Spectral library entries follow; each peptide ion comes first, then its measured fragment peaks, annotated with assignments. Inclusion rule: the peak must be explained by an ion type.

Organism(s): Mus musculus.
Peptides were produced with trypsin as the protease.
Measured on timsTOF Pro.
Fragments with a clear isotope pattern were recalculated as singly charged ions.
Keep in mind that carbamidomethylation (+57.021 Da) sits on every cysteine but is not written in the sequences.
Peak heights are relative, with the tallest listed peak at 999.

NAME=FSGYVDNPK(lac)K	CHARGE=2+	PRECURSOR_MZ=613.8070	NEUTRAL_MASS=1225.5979
mz=235.106, RelativeIntensity=42, id=b2
mz=274.117, RelativeIntensity=90, id=b3-18
mz=308.122, RelativeIntensity=72, id=int. SGY
mz=347.232, RelativeIntensity=71, id=y2
mz=488.250, RelativeIntensity=57, id=y8-17^2+
mz=558.326, RelativeIntensity=89, id=y4
mz=605.287, RelativeIntensity=49, id=precursor-17^2+
mz=669.290, RelativeIntensity=43, id=b6
mz=673.353, RelativeIntensity=429, id=y5
mz=772.414, RelativeIntensity=999, id=y6
mz=935.477, RelativeIntensity=124, id=y7
mz=992.502, RelativeIntensity=787, id=y8
mz=1061.524, RelativeIntensity=58, id=y9-18
mz=1079.541, RelativeIntensity=241, id=y9
mz=1080.511, RelativeIntensity=84, id=b9
Estimated confidence: 85%